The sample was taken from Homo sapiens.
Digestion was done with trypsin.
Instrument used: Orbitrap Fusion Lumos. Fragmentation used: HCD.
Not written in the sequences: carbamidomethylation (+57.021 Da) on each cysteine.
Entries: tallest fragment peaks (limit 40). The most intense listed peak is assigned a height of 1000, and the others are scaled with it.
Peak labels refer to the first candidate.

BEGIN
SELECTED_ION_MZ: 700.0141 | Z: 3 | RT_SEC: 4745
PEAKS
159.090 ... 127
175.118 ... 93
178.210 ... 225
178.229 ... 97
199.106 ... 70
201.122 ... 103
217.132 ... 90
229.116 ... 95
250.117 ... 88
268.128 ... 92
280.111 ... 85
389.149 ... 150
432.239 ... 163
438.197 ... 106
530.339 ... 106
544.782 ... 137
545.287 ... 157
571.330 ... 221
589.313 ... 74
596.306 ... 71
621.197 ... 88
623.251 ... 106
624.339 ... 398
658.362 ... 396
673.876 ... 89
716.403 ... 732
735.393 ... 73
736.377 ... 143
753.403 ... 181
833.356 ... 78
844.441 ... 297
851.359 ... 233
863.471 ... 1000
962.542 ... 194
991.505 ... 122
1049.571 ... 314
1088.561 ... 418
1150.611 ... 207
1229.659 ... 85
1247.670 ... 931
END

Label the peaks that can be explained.
y1+ at 175.12, y3+ at 530.34, y5+ at 716.40, y6+ at 863.47, y6++ at 432.24, y7+ at 962.54, y8+ at 1049.57, y9+ at 1150.61, y10+ at 1247.67, y10++ at 624.34, y11++ at 673.88, b2+ at 229.12, b3+ at 389.15, b5+ at 623.25, b7+ at 851.36, y10-H2O+ at 1229.66, b7-H2O+ at 833.36, a2+ at 201.12, PT internal at 199.11

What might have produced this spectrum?
1. IDCFSEVPTSVFGEK(+114.04)LR: 99%